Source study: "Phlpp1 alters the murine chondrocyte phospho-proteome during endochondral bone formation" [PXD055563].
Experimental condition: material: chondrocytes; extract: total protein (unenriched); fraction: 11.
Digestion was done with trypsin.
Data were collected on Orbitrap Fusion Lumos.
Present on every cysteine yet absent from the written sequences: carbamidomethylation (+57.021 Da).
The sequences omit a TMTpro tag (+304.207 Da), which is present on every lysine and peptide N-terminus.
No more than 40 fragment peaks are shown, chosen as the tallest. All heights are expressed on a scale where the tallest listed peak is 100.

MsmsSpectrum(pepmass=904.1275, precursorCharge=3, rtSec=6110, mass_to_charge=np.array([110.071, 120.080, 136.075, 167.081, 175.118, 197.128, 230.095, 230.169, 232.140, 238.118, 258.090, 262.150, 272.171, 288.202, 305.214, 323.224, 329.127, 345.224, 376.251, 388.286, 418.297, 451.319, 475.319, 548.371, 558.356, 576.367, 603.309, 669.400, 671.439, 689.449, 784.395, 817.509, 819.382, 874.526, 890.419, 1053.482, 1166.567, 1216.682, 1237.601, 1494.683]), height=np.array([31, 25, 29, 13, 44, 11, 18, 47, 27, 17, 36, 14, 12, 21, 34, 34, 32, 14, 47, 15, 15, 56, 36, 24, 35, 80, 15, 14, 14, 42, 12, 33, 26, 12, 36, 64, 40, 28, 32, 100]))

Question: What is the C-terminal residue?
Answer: Arginine, written R.

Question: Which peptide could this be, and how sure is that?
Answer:
  AVTLQGNLDPCALYASEEEIGR (99%)

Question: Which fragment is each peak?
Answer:
175.118: y1
232.140: y2
345.224: y3
603.309: y5
819.382: y7
890.419: y8
1053.482: y9
1166.567: y10
1237.601: y11
1494.683: y13
376.251: b1
475.319: b2
576.367: b3
689.449: b4
817.509: b5
874.526: b6
1216.682: b9
558.356: b3-H2O
671.439: b4-H2O
548.371: a3
230.095: int. PC-CO
258.090: int. PC
329.127: int. PCA
136.075: imm(Y)
305.214: whole tag

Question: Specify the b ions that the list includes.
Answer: b1, b2, b3, b4, b5, b6 and b9.

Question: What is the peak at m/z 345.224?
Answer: m/z 345.224 is identified as y3, representing the last 3 residues (IGR), charge 1+.

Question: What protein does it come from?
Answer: Uroporphyrinogen decarboxylase (Urod, P70697), residues 298 to 319.

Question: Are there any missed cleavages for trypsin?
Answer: Missed sites: 0.